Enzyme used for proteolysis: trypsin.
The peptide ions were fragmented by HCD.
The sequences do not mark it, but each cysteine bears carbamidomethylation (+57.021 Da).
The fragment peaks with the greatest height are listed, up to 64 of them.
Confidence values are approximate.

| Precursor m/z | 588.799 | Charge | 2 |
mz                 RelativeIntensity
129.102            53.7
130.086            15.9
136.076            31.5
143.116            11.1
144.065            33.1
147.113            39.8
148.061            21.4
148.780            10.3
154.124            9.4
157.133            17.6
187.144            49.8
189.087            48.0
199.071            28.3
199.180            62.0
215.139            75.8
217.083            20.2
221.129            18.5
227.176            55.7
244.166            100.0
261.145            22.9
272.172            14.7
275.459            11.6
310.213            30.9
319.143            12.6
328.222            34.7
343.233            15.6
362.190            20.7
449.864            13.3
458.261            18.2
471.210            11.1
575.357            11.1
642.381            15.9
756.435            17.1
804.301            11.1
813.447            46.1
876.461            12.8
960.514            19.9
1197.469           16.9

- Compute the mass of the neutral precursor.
  In daltons, 1175.583, from (m/z − 1.00728) × 2.

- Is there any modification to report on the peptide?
  None to report.

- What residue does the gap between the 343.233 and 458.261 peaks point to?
  The gap comes to 115.028. The residue that fits is aspartate (D), residue mass 115.027.

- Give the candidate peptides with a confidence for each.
  - DTFGNALDVPK [0.99]

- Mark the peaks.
    129.102 y1-H2O
  130.086 y1-NH3
  147.113 y1
  189.087 a2
  199.071 b2-H2O
  217.083 b2
  244.166 y2
  319.143 int FGN
  343.233 y3
  458.261 y4
  642.381 y6
  813.447 y8
  960.514 y9

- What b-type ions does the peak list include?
  b2.

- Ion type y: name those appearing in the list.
  y1, y2, y3, y4, y6, y8 and y9.

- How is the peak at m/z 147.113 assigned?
  That peak, m/z 147.113, is y1: the last residue (K), charge 1+.